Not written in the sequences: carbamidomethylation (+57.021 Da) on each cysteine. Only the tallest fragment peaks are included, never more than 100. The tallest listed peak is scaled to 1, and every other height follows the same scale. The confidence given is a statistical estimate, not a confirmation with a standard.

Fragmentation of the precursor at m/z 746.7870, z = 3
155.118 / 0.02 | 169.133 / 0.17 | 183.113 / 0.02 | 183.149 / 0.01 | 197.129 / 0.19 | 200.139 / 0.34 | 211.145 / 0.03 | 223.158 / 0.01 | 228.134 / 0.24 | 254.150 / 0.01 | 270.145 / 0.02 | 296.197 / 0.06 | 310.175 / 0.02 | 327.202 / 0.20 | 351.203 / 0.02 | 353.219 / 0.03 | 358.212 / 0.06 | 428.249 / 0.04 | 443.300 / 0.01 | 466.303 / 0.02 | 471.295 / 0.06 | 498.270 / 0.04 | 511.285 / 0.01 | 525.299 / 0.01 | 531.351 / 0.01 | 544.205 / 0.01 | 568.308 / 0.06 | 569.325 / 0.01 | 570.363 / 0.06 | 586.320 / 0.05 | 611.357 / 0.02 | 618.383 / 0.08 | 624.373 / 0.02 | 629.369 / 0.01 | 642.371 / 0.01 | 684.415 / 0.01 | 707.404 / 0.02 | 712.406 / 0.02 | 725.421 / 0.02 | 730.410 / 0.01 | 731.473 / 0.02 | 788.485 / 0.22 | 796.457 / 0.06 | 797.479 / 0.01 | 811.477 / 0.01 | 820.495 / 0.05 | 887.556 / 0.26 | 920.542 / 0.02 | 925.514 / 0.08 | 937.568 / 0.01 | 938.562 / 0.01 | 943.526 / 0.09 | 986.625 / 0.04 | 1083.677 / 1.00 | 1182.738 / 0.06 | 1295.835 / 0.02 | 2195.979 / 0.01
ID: NLVTSAPLFIVPVVGISATLVK
ID confidence: very high
Calculated mass: 2237.3399 Da | Precursor error: -0.3 ppm | Matched intensity: 88% | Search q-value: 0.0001 | Protein match: Zinc-ribbon domain-containing protein (NVIE_018880, A0A060HRI8) | Position in protein: 88-109 | Species: Nitrososphaera viennensis | Precursor neutral mass: 2237.339 Da | Order taken from the database: N1-L2, S5-A6, P7-L8, A18-K22
Annotation:
y5+	531.351
y6+	618.383
y7+	731.473
y8+	788.485
y9+	887.556
y10+	986.625
y11+	1083.677
y12+	1182.738
y13+	1295.835
b2+	228.134
b3+	327.202
b4+	428.249
b6+	586.320
b8+	796.457
b9+	943.526
b3-NH3+	310.175
b6-H2O+	568.308
b9-H2O+	925.514
a2+	200.139
internal-VP-CO	169.133
internal-PL-CO	183.149
internal-VP	197.129
internal-PL	211.145
internal-VPV	296.197
internal-PVVG	353.219
internal-PLF	358.212
internal-PVVGI	466.303
internal-PLFI	471.295
internal-PLFIV	570.363

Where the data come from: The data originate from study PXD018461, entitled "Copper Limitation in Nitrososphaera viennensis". Sample from Nitrososphaera viennensis EN76. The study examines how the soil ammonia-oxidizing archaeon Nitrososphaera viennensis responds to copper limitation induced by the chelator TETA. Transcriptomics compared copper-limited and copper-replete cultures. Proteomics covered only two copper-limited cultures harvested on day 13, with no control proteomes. The sample: strain: EN76; material: cells; treatment: copper limitation (TETA chelator); time: 13 days; extract: TRIzol protein extract. Proteolysis was carried out with trypsin. Acquisition instrument: Q Exactive Plus. Multiply charged fragments may be listed at their singly charged m/z, since the data were charge-deconvoluted.